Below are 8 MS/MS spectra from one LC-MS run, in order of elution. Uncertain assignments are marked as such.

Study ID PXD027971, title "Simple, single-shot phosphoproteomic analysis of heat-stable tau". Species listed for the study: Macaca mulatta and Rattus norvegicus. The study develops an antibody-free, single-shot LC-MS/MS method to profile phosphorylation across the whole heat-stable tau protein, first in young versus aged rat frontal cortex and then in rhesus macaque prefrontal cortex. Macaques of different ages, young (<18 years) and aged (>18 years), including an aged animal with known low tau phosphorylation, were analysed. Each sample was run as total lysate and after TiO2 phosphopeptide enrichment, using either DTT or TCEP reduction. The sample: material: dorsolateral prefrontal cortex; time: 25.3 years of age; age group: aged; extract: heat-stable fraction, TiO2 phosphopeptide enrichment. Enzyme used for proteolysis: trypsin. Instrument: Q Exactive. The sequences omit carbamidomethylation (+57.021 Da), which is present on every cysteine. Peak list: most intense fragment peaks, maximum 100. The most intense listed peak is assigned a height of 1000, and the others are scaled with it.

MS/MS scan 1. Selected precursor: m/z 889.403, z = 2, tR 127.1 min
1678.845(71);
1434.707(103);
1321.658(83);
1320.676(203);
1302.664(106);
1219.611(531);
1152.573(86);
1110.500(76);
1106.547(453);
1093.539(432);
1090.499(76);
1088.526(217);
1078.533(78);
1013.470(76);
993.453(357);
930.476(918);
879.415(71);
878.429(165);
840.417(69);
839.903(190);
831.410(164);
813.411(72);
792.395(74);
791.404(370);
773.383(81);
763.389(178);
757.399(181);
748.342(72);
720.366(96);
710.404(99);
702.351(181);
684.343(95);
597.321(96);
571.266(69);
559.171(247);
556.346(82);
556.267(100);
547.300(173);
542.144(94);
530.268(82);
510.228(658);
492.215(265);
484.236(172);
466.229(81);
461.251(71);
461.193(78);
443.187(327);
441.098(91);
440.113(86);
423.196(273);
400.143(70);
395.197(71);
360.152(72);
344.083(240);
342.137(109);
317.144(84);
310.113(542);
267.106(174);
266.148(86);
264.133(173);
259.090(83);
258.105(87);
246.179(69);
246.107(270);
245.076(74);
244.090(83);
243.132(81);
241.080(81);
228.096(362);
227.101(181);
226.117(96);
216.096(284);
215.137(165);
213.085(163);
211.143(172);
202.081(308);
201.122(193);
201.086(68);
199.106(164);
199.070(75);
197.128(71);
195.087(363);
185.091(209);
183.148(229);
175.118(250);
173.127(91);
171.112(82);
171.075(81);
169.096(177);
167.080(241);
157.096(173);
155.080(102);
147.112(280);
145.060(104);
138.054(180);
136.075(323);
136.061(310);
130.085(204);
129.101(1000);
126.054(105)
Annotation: b5 (510.228), b3 (310.113), b12 (1219.611), b11 (1106.547), b8 (791.404), b2 (195.087), b10 (993.453), b4 (423.196), y3-H3PO4 (246.107), b5-H2O (492.215), y5 (559.171), y3 (344.083), b11-H2O (1088.526), b13 (1320.676), b7-H2O (702.351), internal PLASD (484.236), b9 (878.429), b13-H2O (1302.664), y2-H3PO4 (145.060), b14 (1434.707), b7 (720.366), internal PLASDI (597.321), y5-NH3 (542.144), y4-NH3 (441.098), y4-H2O (440.113), internal TNT (317.144), b8-H2O (773.383), y5-H3PO4 (461.193), y4-H3PO4 (360.152), precursor-H3PO4++ (840.417)
Matches:
1. GHDLSPLASDILTNTS[+79.9663]G [fair]
2. GHDLSPLASDILTNT[+79.9663]SG [speculative]
Positional isomers that this scan does not fully resolve.

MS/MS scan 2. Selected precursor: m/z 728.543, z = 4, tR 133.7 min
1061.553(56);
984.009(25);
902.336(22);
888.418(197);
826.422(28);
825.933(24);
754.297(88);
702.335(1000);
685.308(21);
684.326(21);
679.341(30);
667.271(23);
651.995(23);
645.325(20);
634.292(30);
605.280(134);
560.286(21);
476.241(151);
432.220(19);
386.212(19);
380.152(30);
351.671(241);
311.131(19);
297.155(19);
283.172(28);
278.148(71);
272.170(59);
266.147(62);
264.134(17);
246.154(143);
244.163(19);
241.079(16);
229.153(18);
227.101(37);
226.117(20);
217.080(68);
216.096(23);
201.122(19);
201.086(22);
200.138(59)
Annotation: none
Matches: unidentified

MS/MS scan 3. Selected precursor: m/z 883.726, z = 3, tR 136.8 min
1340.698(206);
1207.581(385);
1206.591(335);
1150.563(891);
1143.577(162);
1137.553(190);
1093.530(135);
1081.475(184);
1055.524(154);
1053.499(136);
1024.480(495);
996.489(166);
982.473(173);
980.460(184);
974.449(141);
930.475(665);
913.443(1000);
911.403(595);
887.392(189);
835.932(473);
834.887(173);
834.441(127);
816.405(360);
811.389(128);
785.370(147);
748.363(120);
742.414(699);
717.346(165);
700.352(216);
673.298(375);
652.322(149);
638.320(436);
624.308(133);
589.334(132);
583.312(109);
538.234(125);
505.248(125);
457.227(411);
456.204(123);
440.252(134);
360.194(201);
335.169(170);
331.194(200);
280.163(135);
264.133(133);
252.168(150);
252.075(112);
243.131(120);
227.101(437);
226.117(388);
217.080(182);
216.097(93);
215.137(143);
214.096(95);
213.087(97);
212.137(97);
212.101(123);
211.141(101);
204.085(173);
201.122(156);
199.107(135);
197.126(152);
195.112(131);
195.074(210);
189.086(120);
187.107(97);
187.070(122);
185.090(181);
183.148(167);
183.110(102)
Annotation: y8 (913.443), y11-H3PO4 (1150.563), b7 (911.403), b8 (1024.480), y8++ (457.227), y12++ (673.298), y7 (816.405), b10-H3PO4 (1206.591), y3 (360.194), b9 (1137.553), y9-H3PO4 (982.473), a8 (996.489), b2-H2O (197.126), b11-H3PO4++ (652.322), b13++ (785.370), b2 (215.137), y10-H3PO4 (1053.499), b4-H3PO4 (440.252), y12-H3PO4++ (624.308), b4 (538.234), b7++ (456.204)
Matches:
1. LTRS[+79.9663]PFEIIS[+79.9663]PPAS[+79.9663]PPEMVGQR [good]
2. LT[+79.9663]RSPFEIIS[+79.9663]PPAS[+79.9663]PPEMVGQR [speculative]
Positional isomers that this scan does not fully resolve.
Mods: phosphorylation on S4, phosphorylation on S10 and phosphorylation on S14; Theoretical neutral mass: 2648.1512 Da

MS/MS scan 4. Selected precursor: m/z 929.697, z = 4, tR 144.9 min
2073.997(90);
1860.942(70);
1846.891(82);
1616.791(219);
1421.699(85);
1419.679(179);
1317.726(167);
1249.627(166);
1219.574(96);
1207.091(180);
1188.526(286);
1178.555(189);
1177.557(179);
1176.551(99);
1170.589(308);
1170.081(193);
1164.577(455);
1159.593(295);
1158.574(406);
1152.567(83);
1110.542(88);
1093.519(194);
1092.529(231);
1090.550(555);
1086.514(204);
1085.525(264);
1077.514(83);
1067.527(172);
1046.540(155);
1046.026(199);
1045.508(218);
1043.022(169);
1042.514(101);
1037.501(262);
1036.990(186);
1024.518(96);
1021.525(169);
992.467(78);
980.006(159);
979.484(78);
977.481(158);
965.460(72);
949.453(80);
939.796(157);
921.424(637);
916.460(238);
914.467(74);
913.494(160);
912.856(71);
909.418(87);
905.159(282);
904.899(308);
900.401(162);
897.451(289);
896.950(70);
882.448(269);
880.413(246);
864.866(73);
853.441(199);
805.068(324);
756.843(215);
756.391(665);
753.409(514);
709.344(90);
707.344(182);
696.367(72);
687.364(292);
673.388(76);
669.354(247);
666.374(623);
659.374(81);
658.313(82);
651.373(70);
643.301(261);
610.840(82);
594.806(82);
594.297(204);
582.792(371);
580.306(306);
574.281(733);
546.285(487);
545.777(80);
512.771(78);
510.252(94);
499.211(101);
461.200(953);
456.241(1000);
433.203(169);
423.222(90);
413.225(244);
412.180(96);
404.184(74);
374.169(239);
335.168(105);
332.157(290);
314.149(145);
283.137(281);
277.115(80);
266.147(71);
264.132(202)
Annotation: y4 (456.241), b4 (461.200), b5 (574.281), b7-H3PO4 (756.391), y6 (666.374), y7 (753.409), a5 (546.285), y11 (1164.577), y11++ (582.792), b6 (687.364), b3 (332.157), b11-H3PO4 (1188.526), internal PGQ (283.137), y8 (882.448), b6-H2O (669.354), internal PFE (374.169), b8-H3PO4 (853.441), y10 (1067.527), b10-H3PO4 (1021.525), a4 (433.203), y19++ (980.006), b3-H2O (314.149), internal PGQES (499.211), internal PGQE (412.180), internal PIPD (423.222), a6 (659.374), internal PPA (266.147)
Matches:
1. SPFEIIS[+79.9663]PPAS[+79.9663]PPEM[+15.9949]VGQRVPSAPGQESPIPDPK isolated at M+1 [good]
Mods: phosphorylation on S7, phosphorylation on S11 and oxidation on M15; Theoretical neutral mass: 3713.7089 Da

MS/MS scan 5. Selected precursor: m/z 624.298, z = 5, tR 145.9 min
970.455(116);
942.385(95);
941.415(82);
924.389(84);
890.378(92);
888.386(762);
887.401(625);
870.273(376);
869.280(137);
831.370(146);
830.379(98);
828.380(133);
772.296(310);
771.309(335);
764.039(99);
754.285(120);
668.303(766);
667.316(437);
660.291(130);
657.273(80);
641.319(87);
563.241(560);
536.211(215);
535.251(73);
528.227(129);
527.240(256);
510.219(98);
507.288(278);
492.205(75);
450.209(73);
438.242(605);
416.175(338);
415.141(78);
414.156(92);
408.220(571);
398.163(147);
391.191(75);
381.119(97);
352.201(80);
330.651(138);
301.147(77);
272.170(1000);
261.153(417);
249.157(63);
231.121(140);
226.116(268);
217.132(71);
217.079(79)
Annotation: y2 (272.170), y4-H3PO4 (438.242), internal PPAAA (408.220), b5 (563.241), b4 (416.175), y4 (536.211), b4-H2O (398.163), b6++ (330.651), b8 (828.380), b6 (660.291), b10 (970.455), y6-H3PO4++ (352.201), b3 (301.147), internal KDF (391.191), b9++ (450.209)
Matches:
1. GDKDFPPAAAQVAHQKPHASM[+15.9949]DKHPS[+79.9663]PR isolated at M+1 [good]
Mods: oxidation on M21 and phosphorylation on S26; Theoretical neutral mass: 3115.4448 Da

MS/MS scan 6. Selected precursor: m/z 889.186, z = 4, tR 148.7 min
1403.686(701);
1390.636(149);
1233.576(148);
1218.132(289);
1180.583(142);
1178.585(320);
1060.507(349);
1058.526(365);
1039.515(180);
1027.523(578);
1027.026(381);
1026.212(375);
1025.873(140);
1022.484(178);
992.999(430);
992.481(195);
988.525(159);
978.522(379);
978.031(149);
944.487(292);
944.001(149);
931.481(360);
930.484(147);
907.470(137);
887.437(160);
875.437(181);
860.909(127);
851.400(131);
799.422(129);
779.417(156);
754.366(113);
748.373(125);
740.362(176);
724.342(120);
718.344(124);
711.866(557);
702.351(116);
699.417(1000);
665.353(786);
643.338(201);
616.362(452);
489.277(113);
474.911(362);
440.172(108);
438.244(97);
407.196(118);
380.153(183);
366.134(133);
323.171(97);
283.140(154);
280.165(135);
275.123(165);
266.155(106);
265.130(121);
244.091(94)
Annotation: y6 (699.417), y11++ (665.353), b16 (1403.686), y18-H3PO4++ isotope (1027.523), y11-H3PO4++ (616.362), y18-H3PO4++ (1027.026), y9 (1060.507), b13 (1178.585), b5-NH3 (380.153), b11 (1022.484), y15++ (887.437), y13++ (779.417), b3 (283.140), y16++ (944.001), b10 (907.470), b3-H2O (265.130), b16++ (702.351), y4 (489.277), internal GPAP (323.171)
Matches:
1. GPQGGPGLSRN[+0.9840]GVGPAPS[+79.9663]LSELDLRPPS[+79.9663]PINLSR [good]
Mods: deamidation on N11, phosphorylation on S18 and phosphorylation on S28; Theoretical neutral mass: 3552.7127 Da

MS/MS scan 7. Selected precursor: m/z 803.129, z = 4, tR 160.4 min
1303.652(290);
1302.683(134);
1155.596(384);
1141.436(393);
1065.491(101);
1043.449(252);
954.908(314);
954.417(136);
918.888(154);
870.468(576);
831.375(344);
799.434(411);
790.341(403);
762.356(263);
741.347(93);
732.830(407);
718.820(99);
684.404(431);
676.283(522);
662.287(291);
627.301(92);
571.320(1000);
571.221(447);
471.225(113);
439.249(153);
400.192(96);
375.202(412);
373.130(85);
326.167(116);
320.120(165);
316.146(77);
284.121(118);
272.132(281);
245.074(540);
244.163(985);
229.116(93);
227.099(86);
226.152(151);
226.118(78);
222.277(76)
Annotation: y5 (571.320), y2 (244.163), y8 (870.468), internal DE (245.074), b13++ (676.283), b11++ (571.221), y6 (684.404), y3 (375.202), y7 (799.434), b14++ (732.830), b15++ (790.341), b11 (1141.436), y11 (1155.596), b9-H3PO4 (831.375), b2 (272.132), b8 (762.356), b11-H3PO4 (1043.449), internal FGD (320.120), b17++ (918.888), internal DPLL (439.249), y2-H2O (226.152), b18++ (954.417), internal DPL (326.167), b5 (471.225), b4 (400.192), internal LD (229.116), b15-H3PO4++ (741.347), b13-H3PO4++ (627.301), internal DEQ (373.130), internal AGP (226.118)
Matches:
1. RN[+0.9840]GAAGPHS[+79.9663]PDPLLDEQAFGDLADLPVMPK [good]
Mods: deamidation on N2 and phosphorylation on S9; Theoretical neutral mass: 3208.4900 Da

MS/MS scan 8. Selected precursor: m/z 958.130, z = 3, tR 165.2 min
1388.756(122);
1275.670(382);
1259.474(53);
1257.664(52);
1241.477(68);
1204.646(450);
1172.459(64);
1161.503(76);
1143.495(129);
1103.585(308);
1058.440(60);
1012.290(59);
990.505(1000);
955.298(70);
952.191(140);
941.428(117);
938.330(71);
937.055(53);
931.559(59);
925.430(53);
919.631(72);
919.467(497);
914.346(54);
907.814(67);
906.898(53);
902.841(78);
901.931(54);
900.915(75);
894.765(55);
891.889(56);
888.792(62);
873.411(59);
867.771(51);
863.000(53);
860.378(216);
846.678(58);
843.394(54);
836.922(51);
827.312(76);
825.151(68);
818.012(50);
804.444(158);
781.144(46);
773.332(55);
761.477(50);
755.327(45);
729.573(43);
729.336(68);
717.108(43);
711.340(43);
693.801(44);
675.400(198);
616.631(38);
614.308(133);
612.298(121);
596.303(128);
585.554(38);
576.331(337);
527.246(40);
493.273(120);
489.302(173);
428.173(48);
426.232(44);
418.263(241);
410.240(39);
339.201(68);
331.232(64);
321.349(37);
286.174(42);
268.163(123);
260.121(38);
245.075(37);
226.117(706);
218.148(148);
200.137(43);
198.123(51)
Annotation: y10 (990.505), internal PQ (226.117), y9 (919.467), y13 (1275.670), y6 (576.331), y11 (1103.585), y4 (418.263), b9-H3PO4 (860.378), y7 (675.400), y5 (489.302), y8 (804.444), y2 (218.148), b7-H3PO4 (614.308), internal LAT-H2O (268.163), y14 (1388.756), b8 (827.312), b12-H3PO4 (1161.503), internal PQL (339.201), b12-H2O (1241.477), b8-H3PO4 (729.336), y3 (331.232), b12 (1259.474), y13-H2O (1257.664), internal PQ-CO (198.123), internal DSPQ (428.173), internal SPQL (426.232), y2-H2O (200.137), internal LAT (286.174), internal PQLA (410.240), internal DE (245.075)
Matches:
1. VSS[+79.9663]TGSIDMVDSPQLATLADEVSASLAK [speculative]
2. VSSTGS[+79.9663]IDMVDSPQLATLADEVSASLAK [speculative]
3. VS[+79.9663]STGSIDMVDSPQLATLADEVSASLAK [speculative]
4. VSST[+79.9663]GSIDMVDSPQLATLADEVSASLAK [speculative]
Positional isomers that this scan does not fully resolve.